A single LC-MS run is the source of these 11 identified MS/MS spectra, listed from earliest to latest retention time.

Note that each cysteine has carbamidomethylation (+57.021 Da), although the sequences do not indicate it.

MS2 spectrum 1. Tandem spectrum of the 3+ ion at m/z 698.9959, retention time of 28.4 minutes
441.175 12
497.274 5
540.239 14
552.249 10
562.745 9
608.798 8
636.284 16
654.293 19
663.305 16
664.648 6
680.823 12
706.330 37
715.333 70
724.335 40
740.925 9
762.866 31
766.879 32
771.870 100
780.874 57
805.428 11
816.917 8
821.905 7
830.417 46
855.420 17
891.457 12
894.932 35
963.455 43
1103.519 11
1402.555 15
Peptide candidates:
#1 ESSHVNPQSHLGSSLVENSS (confidence 99%)
Theoretical neutral mass: 2093.9614 Da
Annotation: 441.175 = b4, 540.239 = b5, 654.293 = b6, 552.249 = b10++, 608.798 = b11++, 680.823 = b13++, 724.335 = b14++, 780.874 = b15++, 830.417 = b16++, 894.932 = b17++, 636.284 = b6-H2O, 715.333 = b14-H2O++, 771.870 = b15-H2O++, 821.905 = b16-NH3++

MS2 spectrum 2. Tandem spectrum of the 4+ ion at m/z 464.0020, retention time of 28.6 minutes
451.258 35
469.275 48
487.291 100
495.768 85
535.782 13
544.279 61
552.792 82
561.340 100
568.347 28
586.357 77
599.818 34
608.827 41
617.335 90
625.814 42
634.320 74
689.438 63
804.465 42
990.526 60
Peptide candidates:
#1 KAVSTVYNGEDKPGFLK (confidence 90%)
Theoretical neutral mass: 1851.9731 Da
Annotation: 561.340 = y5, 689.438 = y6, 804.465 = y7, 990.526 = y9, 495.768 = y9++, 552.792 = y10++, 634.320 = y11++, 487.291 = b5, 586.357 = b6, 544.279 = y10-NH3++, 625.814 = y11-NH3++, 469.275 = b5-H2O, 568.347 = b6-H2O

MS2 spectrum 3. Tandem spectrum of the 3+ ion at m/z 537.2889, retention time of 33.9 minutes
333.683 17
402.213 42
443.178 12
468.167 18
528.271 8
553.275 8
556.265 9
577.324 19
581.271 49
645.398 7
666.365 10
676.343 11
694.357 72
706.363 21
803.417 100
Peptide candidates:
#1 TDHNLLIPESELTK (confidence 90%)
Theoretical neutral mass: 1608.8359 Da
Annotation: 577.324 = y5, 706.363 = y6, 803.417 = y7, 402.213 = y7++, 581.271 = b5, 694.357 = b6, 676.343 = b6-H2O, 553.275 = a5, 666.365 = a6, 443.178 = int PESE, 556.265 = int PESEL

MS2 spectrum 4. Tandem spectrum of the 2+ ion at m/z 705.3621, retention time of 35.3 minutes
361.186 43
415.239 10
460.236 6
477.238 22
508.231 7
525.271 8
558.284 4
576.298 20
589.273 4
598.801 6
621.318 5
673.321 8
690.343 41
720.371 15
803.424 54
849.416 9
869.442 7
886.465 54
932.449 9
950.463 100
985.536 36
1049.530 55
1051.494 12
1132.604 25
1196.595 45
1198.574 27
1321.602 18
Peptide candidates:
#1 VNFVM[+15.9949]LNVDNTK (confidence 99%)
Theoretical neutral mass: 1408.7021 Da
Annotation: 576.298 = y5, 690.343 = y6, 803.424 = y7, 950.463 = y8, 1049.530 = y9, 525.271 = y9++, 1196.595 = y10, 598.801 = y10++, 361.186 = b3, 720.371 = b6, 558.284 = y5-H2O, 673.321 = y6-NH3, 886.465 = y8-CH4SO, 932.449 = y8-H2O, 985.536 = y9-CH4SO, 1132.604 = y10-CH4SO, 589.273 = b5-H2O

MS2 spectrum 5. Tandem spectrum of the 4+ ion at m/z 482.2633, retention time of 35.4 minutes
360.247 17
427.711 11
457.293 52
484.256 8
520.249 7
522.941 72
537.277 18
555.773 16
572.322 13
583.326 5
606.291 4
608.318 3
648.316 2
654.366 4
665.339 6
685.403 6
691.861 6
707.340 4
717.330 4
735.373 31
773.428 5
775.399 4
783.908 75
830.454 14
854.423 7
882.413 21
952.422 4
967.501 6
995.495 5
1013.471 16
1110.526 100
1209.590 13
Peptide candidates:
#1 FLVPSYRGSSFLDPKGR (confidence 90%)
Theoretical neutral mass: 1925.0159 Da
Annotation: 457.293 = y4, 572.322 = y5, 685.403 = y6, 691.861 = y12++, 522.941 = y14+++, 735.373 = b13++, 783.908 = b14++, 775.399 = b14-NH3++, 648.316 = int PSYRGS

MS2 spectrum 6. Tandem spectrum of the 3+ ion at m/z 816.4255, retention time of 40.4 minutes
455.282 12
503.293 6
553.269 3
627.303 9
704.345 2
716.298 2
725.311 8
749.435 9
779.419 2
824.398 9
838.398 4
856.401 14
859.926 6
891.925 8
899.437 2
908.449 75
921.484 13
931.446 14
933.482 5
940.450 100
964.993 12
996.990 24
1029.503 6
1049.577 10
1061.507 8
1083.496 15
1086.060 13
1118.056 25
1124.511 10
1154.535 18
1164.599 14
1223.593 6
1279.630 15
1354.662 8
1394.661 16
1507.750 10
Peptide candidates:
#1 IVLELPAGM[+15.9949]LDDDKGDFVGTAVR (confidence 99%)
Theoretical neutral mass: 2446.2414 Da
Annotation: 503.293 = y5, 749.435 = y7, 921.484 = y9, 1049.577 = y10, 1164.599 = y11, 1279.630 = y12, 1394.661 = y13, 1507.750 = y14, 856.401 = y16++, 891.925 = y17++, 940.450 = y18++, 996.990 = y19++, 1061.507 = y20++, 1118.056 = y21++, 455.282 = b4, 859.926 = y17-CH4SO++, 908.449 = y18-CH4SO++, 931.446 = y18-H2O++, 964.993 = y19-CH4SO++, 1086.060 = y21-CH4SO++
Probable co-eluting peptide: LYSIASSAIGDFGDSK (2+, m/z 815.90): 725.311 = y7, 838.398 = y8, 1083.496 = y11, 1154.535 = y12

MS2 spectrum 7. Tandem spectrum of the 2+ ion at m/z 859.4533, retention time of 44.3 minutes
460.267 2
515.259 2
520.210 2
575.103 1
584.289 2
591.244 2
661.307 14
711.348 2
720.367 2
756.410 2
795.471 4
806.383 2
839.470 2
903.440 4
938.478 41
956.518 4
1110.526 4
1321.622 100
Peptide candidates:
#1 LALVPNGDPSGLFFDR (confidence 90%)
Theoretical neutral mass: 1716.8835 Da
Annotation: 584.289 = y4, 938.478 = y8, 1110.526 = y10, 1321.622 = y12

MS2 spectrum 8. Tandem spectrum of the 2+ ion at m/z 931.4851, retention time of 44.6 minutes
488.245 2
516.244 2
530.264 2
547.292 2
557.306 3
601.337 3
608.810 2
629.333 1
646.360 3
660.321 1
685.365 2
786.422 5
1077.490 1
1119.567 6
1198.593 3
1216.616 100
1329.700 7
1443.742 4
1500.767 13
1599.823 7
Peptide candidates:
#1 VYVGNLPWFTQPDGLR (confidence 99%)
Theoretical neutral mass: 1860.9523 Da
Annotation: 557.306 = y5, 685.365 = y6, 1119.567 = y9, 1216.616 = y10, 608.810 = y10++, 1329.700 = y11, 1443.742 = y12, 1500.767 = y13, 1599.823 = y14, 646.360 = b6, 516.244 = b5-NH3, 629.333 = b6-NH3, 660.321 = int PWFTQ

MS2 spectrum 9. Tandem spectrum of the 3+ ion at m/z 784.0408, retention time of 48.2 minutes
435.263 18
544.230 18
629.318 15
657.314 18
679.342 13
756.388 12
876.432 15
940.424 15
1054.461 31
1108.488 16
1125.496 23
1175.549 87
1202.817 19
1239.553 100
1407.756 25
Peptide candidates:
#1 DIAEDIVNQINANNM[+15.9949]EDIFR (confidence 90%)
Theoretical neutral mass: 2349.0907 Da
Annotation: 435.263 = y3, 679.342 = y5, 940.424 = y7, 1054.461 = y8, 1125.496 = y9, 1239.553 = y10, 544.230 = b5, 657.314 = b6, 756.388 = b7, 1108.488 = y9-NH3, 1175.549 = y10-CH4SO, 629.318 = a6

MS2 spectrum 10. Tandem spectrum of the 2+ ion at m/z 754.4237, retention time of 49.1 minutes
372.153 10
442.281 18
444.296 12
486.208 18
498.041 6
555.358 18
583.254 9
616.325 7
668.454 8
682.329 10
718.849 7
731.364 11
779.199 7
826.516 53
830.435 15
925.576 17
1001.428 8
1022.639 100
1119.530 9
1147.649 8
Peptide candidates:
#1 [-17.0265]-QM[+15.9949]INPVASILGIPR (confidence 99%)
Theoretical neutral mass: 1506.8228 Da
Annotation: 442.281 = y4, 555.358 = y5, 668.454 = y6, 826.516 = y8, 925.576 = y9, 1022.639 = y10, 372.153 = b3, 486.208 = b4, 583.254 = b5, 682.329 = b6

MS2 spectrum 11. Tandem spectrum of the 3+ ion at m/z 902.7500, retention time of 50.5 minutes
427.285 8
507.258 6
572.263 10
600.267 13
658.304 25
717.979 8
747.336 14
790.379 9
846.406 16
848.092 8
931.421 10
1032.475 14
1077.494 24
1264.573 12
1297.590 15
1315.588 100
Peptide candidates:
#1 [-17.0265]-QVEPYFVAETIMPGETGFDSYGASK (confidence 90%)
Theoretical neutral mass: 2705.2207 Da
Annotation: 931.421 = y9, 1032.475 = y10, 1315.588 = y13, 658.304 = y13++, 600.267 = b5, 747.336 = b6, 846.406 = b7, 507.258 = y5-H2O, 572.263 = y11-H2O++, 1297.590 = y13-H2O

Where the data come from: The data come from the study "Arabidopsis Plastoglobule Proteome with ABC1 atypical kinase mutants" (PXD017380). Species sampled: Arabidopsis thaliana. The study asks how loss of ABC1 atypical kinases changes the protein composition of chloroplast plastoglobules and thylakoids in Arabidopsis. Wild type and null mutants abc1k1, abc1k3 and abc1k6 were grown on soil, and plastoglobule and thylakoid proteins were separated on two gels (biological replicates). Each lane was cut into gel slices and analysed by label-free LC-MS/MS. Proteolysis: trypsin. The instrument was Q Exactive.